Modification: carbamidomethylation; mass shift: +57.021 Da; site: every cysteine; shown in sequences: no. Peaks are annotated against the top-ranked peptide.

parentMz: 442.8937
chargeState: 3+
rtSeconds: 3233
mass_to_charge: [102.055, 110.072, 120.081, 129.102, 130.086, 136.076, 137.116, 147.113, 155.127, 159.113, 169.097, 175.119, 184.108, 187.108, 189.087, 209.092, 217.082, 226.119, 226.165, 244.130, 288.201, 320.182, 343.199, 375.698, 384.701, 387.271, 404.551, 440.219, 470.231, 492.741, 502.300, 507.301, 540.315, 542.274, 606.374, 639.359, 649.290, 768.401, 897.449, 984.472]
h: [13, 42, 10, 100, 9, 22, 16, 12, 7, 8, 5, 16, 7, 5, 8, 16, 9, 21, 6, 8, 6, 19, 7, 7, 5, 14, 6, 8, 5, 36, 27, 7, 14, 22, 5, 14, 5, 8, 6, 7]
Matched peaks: y(1) +R (175.119) | y(2) +L (288.201) | y(3) +V (387.271) | y(4) +D (502.300) | y(5) +H (639.359) | y(5)^2+ (320.182) | y(6) +E (768.401) | y(6)^2+ (384.701) | y(7) +E (897.449) | y(8) +S (984.472) | y(8)^2+ (492.741) | y(9)^2+ +V (542.274) | y(10)^3+ +K (404.551) | b(2) +N[Deamidated]K (244.130) | b(3) +V (343.199) | y(6)-H2O^2+ (375.698) | y(7)-H2O^2+ (440.219) | b(2)-H2O (226.119) | internal VS-CO (159.113) | internal VS-H2O (169.097) | internal VS (187.108) | internal SE-CO (189.087) | internal SE (217.082) | immonium E (102.055) | immonium H (110.072)
Ranked matches:
#1 N[Deamidated]KVSEEHDVLR - 99%
Modifications: deamidation on N1
Elemental formula: C55H91N17O21
Precursor error: +1.3 ppm
Backbone bonds with an ion: 10 of 10
Source protein: Hematopoietic lineage cell-specific protein (HCLS1, P14317)
Position in protein: 59-69
Organism: Homo sapiens

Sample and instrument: Material from Homo sapiens was analysed. The sample: material: formalin-fixed paraffin-embedded tumor tissue; clinical group: diffuse large B-cell lymphoma; mixed: patient tumor and super-SILAC cell line standard; extract: tryptic peptides, strong anion exchange fractionation. Peptides were produced with trypsin as the protease. The technique used to fragment the peptides was HCD.